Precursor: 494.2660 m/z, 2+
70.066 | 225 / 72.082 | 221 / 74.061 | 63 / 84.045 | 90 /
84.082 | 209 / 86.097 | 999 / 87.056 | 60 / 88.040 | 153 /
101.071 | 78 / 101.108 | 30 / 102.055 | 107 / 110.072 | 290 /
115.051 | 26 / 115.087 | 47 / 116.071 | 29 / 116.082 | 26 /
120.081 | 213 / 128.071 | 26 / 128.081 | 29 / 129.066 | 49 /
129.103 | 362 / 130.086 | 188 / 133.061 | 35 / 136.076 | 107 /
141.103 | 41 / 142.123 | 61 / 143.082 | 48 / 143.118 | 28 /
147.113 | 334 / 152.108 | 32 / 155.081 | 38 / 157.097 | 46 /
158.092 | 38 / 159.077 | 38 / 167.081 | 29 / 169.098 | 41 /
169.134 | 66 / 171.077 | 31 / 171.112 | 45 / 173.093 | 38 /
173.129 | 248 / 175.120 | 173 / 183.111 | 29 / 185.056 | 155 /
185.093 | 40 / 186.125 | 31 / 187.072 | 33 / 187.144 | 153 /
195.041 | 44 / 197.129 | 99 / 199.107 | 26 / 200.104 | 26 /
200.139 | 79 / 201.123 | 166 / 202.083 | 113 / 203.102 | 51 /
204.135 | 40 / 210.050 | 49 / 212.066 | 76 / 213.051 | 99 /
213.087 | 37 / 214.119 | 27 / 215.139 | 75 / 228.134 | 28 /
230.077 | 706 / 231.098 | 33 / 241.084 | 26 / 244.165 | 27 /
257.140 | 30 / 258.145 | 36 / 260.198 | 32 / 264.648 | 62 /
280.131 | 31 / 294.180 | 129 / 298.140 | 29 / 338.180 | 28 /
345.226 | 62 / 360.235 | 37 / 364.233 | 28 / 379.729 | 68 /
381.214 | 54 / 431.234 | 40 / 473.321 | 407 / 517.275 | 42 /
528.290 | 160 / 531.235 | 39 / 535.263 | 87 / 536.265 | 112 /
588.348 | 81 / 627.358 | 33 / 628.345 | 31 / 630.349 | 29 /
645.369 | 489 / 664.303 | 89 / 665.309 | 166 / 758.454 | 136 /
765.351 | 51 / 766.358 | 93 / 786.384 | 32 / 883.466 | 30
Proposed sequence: DNIGDLRGK
Certainty: 99%
Chemical formula: C40H70N14O15
Calculated monoisotopic mass: 986.5145 Da
Error: +3.0 ppm
Explained intensity: 46%
Backbone bonds with an ion: 7 of 8
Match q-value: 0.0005
From protein: Intermediate filament protein ifb-1 (ifb-1, Q19289)
Location: 343-351
Neutral mass: 986.517 Da
Peak assignments:
| m/z | ion |
|---|---|
| 84.082 | immonium K-NH3 |
| 86.097 | immonium L/I |
| 87.056 | immonium N |
| 88.040 | a1+ |
| 101.108 | immonium K |
| 129.103 | y1-H2O+ |
| 130.086 | y1-NH3+ |
| 147.113 | y1+ |
| 186.125 | y2-H2O+ |
| 202.083 | a2+ |
| 204.135 | y2+ |
| 212.066 | b2-H2O+ |
| 213.051 | b2-NH3+ |
| 230.077 | b2+ |
| 360.235 | y3+ |
| 379.729 | y7++ |
| 473.321 | y4+ |
| 588.348 | y5+ |
| 627.358 | y6-H2O+ |
| 628.345 | y6-NH3+ |
| 645.369 | y6+ |
| 758.454 | y7+ |

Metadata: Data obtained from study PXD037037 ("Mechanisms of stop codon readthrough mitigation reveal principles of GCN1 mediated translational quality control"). The study's record names Caenorhabditis elegans and Homo sapiens. The digestion used trypsin. Instrument used: Q Exactive HF. Fragmentation used: HCD.